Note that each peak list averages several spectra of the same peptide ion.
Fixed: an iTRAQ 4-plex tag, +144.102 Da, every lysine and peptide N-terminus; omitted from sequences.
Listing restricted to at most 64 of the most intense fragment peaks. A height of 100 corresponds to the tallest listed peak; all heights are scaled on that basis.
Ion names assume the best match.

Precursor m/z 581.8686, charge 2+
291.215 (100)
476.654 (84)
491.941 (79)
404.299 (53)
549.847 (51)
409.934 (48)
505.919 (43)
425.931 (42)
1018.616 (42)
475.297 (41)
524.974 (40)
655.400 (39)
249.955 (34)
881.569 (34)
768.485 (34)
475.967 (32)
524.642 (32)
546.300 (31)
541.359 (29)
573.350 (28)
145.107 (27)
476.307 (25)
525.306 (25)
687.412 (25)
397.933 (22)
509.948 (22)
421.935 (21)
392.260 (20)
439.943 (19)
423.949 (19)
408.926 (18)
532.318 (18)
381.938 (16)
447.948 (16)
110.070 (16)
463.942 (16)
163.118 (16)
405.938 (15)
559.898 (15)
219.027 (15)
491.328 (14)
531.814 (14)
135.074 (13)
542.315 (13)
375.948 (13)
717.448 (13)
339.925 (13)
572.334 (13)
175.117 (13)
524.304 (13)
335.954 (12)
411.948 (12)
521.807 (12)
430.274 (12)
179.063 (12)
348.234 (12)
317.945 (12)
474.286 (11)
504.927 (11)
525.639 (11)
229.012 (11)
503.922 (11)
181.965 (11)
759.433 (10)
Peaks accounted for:
* 291.215 = y1
* 404.299 = y2
* 655.400 = y4
* 881.569 = y6
* 768.485 = y5
* 541.359 = y3
* 573.350 = prec-17(2+)
* 145.107 = intact tag
* 110.070 = Imm-H
* 759.433 = b5
First choice: HIINHIK (99%)
PTMs: only the fixed ones
Theoretical neutral mass: 1161.7226 Da
Order taken from the database: none

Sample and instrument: Origin (species): Plasmodium falciparum. Dissociation method: HCD.